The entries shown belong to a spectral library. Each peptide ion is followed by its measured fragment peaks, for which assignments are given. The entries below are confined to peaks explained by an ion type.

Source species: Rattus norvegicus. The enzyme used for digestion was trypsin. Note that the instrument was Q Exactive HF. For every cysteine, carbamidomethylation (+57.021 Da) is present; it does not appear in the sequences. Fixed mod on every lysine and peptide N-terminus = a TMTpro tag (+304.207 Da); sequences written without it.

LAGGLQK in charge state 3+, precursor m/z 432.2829
226.163 48 y_1++
305.214 197 intact tag
390.303 78 a_1
418.298 256 b_1
451.320 624 y_1
489.336 141 b_2
546.357 298 b_3
561.368 149 y_2-H2O
562.351 348 y_2-NH3
575.383 93 a_4
579.378 225 y_2
603.378 999 b_4
688.467 106 a_5
716.463 103 b_5
Estimated confidence: secure

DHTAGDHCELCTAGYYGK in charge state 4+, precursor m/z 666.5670
110.071 90 Imm-H
136.076 999 Imm-Y
451.320 148 y_1
508.341 702 y_2
671.405 419 y_3
891.490 81 y_5
901.435 122 b_6
1038.492 110 b_7
1198.522 132 b_8
1299.570 103 a_9
1309.555 107 b_9-H2O
1327.564 595 b_9
1412.654 152 a_10
1422.639 98 b_10-H2O
1440.650 594 b_10
1572.686 134 a_11
1600.679 243 b_11
1683.716 274 b_12-H2O
1701.727 79 b_12
1754.754 89 b_13-H2O
1772.763 79 b_13
1829.785 255 b_14
Estimated confidence: secure

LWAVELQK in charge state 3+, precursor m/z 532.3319
143.118 21 internal AV-CO
159.092 25 Imm-W
171.113 19 internal AV
226.163 24 y_1++
229.118 45 internal VE
242.150 27 internal LQ
305.214 76 intact tag
390.303 51 a_1
418.298 247 b_1
451.320 446 y_1
561.370 33 y_2-H2O
562.351 265 y_2-NH3
576.382 37 a_2
579.378 338 y_2
604.377 350 b_2
647.419 57 a_3
675.414 999 b_3
692.462 149 y_3
746.488 41 a_4
774.483 333 b_4
803.494 38 y_4-H2O
821.504 73 y_4
875.530 29 a_5
903.525 329 b_5
Estimated confidence: secure